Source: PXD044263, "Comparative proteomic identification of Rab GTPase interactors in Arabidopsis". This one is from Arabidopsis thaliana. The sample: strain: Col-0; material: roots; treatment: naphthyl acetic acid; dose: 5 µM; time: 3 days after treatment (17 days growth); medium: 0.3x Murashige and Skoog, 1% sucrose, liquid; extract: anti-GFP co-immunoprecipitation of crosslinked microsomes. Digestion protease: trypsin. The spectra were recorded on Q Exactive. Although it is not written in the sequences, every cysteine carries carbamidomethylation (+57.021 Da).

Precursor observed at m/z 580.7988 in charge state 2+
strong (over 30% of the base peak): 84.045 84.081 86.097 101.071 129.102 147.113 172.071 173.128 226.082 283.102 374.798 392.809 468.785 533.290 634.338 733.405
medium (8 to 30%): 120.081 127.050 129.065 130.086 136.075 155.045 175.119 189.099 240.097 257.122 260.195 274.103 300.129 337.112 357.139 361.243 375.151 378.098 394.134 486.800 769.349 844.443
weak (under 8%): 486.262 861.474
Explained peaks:
m/z 147.11: y1 +K
m/z 260.20: y2 +I
m/z 361.24: y3 +T
m/z 533.29: y5 +GD
m/z 634.34: y6 +T
m/z 733.41: y7 +V
m/z 172.07: b2 +GN
m/z 300.13: b3 +Q
m/z 129.10: y1-18
m/z 130.09: y1-17
m/z 844.44: y8-17
m/z 486.26: y9-18(2+)
m/z 155.05: b2-17
m/z 283.10: b3-17
m/z 257.12: internal QQ
m/z 274.10: internal TGD
m/z 375.15: internal TGDT
m/z 84.05: Imm-Q-17
m/z 84.08: Imm-K-17
m/z 86.10: Imm-L/I
m/z 101.07: Imm-Q
First choice: GNQQVTGDTIK [0.99]
PTMs: none
Molecular formula: C47H81N15O19
Calculated monoisotopic mass: 1159.5833 Da
Intensity explained: 62%
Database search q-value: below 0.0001
Measured neutral mass: 1159.583 Da
Stretches of unproven order: G1-N2, G7-D8